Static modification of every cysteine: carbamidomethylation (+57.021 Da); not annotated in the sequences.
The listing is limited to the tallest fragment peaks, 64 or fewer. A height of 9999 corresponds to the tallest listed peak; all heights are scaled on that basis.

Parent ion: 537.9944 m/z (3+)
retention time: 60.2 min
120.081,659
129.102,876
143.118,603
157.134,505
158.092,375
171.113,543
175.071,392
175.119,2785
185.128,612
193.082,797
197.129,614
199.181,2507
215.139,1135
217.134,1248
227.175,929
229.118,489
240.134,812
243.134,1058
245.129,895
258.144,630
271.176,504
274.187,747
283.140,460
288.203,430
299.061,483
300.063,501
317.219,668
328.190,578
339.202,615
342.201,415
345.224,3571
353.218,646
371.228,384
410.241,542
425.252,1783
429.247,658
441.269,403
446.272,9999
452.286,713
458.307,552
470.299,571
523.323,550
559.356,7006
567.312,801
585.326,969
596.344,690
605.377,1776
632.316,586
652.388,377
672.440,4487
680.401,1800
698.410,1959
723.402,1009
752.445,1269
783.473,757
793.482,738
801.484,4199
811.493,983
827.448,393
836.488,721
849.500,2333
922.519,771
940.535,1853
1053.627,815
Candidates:
#1 EKVLDLLELITGLR	near certain
Mods: none
Calculated monoisotopic mass: 1610.9607 Da
Mass error: +0.4 ppm
Cleavages seen: 11 of 13
Protein: NADH-quinone oxidoreductase subunit D (nuoD, Q0RRW5)
Protein positions: 199-212
Organism: Frankia alni
Fragment assignments: 143.118 is int(GL-28), 158.092 is y1-17, 171.113 is int(GL), 175.119 is y1, 197.129 is int(IT-18), 199.181 is int(LL-28), 215.139 is int(IT), 227.175 is int(LL), 229.118 is int(LD), 240.134 is b2-18, 243.134 is int(LE), 258.144 is b2, 271.176 is y2-17, 288.203 is y2, 339.202 is b3-18, 342.201 is int(LDL), 345.224 is y3, 429.247 is y4-17, 441.269 is int(VLDL), 446.272 is y4, 452.286 is b4-18, 470.299 is b4, 559.356 is y5, 567.312 is b5-18, 585.326 is b5, 672.440 is y6, 680.401 is b6-18, 698.410 is b6, 783.473 is y7-18, 793.482 is b7-18, 801.484 is y7, 811.493 is b7, 922.519 is b8-18, 940.535 is b8, 1053.627 is b9
Likely co-fragmented peptide: IAGPALAELLAQTATSS (3+, m/z 538.63): 185.128 is b2, 193.082 is y2, 410.241 is b5, 523.323 is b6, 723.402 is b8, 836.488 is b9

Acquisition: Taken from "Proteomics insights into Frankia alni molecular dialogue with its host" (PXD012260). Taxonomy: Frankia alni ACN14a. Experimental condition: strain: ACN14a. Digestion was done with trypsin. MS used: Q Exactive.